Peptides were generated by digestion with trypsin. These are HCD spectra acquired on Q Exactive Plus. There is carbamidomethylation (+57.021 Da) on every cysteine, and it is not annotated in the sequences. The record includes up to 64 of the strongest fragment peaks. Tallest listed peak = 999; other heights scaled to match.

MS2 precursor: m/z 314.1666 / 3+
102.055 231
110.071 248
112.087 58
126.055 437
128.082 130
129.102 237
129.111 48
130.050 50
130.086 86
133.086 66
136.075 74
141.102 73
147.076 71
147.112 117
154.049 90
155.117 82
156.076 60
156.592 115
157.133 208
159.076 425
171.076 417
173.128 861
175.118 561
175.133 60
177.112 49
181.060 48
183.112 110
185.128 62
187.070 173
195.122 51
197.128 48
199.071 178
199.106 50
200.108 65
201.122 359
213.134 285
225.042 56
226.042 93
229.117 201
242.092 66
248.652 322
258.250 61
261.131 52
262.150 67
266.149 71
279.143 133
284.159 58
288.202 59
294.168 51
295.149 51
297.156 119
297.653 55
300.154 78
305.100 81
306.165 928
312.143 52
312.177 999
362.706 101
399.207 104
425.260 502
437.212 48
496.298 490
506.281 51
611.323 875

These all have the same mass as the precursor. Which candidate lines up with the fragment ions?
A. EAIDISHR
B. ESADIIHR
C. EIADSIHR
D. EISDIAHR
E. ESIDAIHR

E, ESIDAIHR. Series b and y, matched ions: 5 for A, 6 for B, 5 for C, 7 for D and 10 for E.

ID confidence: very strong, 99%
Peak identities:
312.177	y2
306.165	y5²⁺
611.323	y5
173.128	internal-SI-CO
175.118	y1
425.260	y3
496.298	y4
159.076	internal-DA-CO
201.122	internal-SI
248.652	y4²⁺
213.134	y3²⁺
110.071	immonium H
102.055	a1
157.133	internal-AI-CO
229.117	internal-ID
199.071	b2-H2O
187.070	internal-DA
297.156	y5-H2O²⁺
156.592	y2²⁺
183.112	internal-SI-H2O
362.706	y6²⁺
300.154	internal-IDA
185.128	internal-AI
112.087	immonium R-NH3
297.653	y5-NH3²⁺
294.168	y2-H2O
295.149	y2-NH3
437.212	internal-DAIH